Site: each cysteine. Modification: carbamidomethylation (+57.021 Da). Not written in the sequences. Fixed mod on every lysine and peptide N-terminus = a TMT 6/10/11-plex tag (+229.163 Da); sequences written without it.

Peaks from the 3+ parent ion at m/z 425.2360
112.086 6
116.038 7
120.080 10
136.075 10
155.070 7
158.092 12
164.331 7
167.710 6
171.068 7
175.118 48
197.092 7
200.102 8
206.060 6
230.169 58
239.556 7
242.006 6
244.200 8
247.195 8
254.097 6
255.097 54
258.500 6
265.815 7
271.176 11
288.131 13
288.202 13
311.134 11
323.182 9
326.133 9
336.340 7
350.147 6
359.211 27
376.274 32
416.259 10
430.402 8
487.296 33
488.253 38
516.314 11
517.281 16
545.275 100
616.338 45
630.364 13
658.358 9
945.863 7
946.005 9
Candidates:
* EEGLEAQLR, high
PTMs: only the fixed ones
Error: -1.2 ppm
Intensity explained: 61%
Cleavages seen: 8 of 8
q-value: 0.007
Source protein: Flagellar associated protein (CHLRE_05g245701v5, A0A2K3DS96)
Position in protein: 744-752
Order not fixed by the main ion series: none
Peak annotations:
112.086 6 imm. R-NH3
116.038 7 none
120.080 10 none
136.075 10 none
155.070 7 none
158.092 12 y1-NH3+
164.331 7 none
167.710 6 none
171.068 7 none
175.118 48 y1+
197.092 7 none
200.102 8 AQ internal
206.060 6 none
230.169 58 whole tag
239.556 7 none
242.006 6 none
244.200 8 none
247.195 8 none
254.097 6 none
255.097 54 none
258.500 6 none
265.815 7 none
271.176 11 y2-NH3+
288.131 13 none
288.202 13 y2+
311.134 11 none
323.182 9 none
326.133 9 none
336.340 7 none
350.147 6 none
359.211 27 b1+
376.274 32 none
416.259 10 y3+
430.402 8 none
487.296 33 y4+
488.253 38 b2+
516.314 11 none
517.281 16 a3+
545.275 100 b3+
616.338 45 y5+
630.364 13 a4+
658.358 9 b4+
945.863 7 none
946.005 9 none

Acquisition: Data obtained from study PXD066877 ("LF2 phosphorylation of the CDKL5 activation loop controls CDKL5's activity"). Source species: Chlamydomonas reinhardtii. Sample conditions: method: TMT 6-plex, Q Exactive Plus. Digest: trypsin. The data were collected using HCD fragmentation.